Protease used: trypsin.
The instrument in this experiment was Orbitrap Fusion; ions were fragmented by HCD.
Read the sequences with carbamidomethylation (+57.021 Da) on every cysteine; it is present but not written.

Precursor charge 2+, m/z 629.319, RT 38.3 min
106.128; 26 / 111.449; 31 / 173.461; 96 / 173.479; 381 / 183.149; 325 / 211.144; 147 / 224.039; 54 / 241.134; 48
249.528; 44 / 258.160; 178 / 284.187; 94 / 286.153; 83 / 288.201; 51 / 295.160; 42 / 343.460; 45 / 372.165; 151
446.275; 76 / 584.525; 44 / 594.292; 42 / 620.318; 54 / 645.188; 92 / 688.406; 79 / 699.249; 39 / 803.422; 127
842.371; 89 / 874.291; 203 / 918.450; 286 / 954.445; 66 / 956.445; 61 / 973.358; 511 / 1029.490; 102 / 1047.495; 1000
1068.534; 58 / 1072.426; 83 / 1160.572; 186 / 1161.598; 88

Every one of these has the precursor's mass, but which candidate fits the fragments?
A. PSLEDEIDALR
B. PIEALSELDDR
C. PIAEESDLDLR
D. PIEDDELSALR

Answer: D

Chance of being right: 99%
Fragment matches:
a2: 183.149
b2: 211.144
y2: 288.201
y4: 446.275
p-18^2+: 620.318
y6: 688.406
y7: 803.422
y8: 918.450
y9-18: 1029.490
y9: 1047.495
y10: 1160.572